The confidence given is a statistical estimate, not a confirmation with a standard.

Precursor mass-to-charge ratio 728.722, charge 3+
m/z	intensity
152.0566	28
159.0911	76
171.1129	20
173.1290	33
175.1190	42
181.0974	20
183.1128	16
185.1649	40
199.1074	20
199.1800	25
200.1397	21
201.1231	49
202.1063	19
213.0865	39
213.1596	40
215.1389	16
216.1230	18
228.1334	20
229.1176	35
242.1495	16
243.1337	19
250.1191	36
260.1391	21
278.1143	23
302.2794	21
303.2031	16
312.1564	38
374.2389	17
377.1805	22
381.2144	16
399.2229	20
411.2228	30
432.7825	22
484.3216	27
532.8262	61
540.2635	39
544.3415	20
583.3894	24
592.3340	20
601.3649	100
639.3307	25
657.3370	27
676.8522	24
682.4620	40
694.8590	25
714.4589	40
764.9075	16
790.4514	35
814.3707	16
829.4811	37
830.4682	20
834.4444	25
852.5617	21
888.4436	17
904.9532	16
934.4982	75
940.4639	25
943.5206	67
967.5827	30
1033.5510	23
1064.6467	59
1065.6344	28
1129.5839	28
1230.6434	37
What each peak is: 303.20 y3 +GVK; 374.24 y4 +A; 544.34 y6 +GL; 601.36 y7 +G; 714.46 y8 +I; 829.48 y9 +D; 943.52 y10 +N; 1129.58 y11 +W; 1230.64 y12 +T; 657.34 b6; 213.09 b2-H2O; 312.16 b3-H2O; 411.22 b4-H2O; 540.26 b5-H2O; 639.33 b6-H2O; 228.13 internal IGG; 242.15 internal GLA; 399.22 internal PTVT; 159.09 imm W
Match: ETVVEVPTVTWNDIGGLAGVK
Confidence in the match: 0.99
Modifications: none; Calculated monoisotopic mass: 2183.1474 Da; Bond coverage: 10 of 20; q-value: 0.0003; Source protein: Uncharacterized protein (Esi_0010_0010, D8LBW0); Location: 486-506; Organism: Ectocarpus siliculosus; Precursor neutral mass: 2183.144 Da

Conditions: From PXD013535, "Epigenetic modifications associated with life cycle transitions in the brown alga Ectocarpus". Sample organism: Ectocarpus siliculosus. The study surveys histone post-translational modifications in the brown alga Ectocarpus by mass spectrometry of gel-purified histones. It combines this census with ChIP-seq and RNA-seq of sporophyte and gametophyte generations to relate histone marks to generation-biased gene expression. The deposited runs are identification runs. Recorded for this sample: strain: Ec32; material: histones from isolated nuclei; extract: acid-extracted histones, SDS-PAGE gel band, protease digest. The proteins underwent trypsin digestion. MS2 spectra: HCD, acquired on Q Exactive HF-X.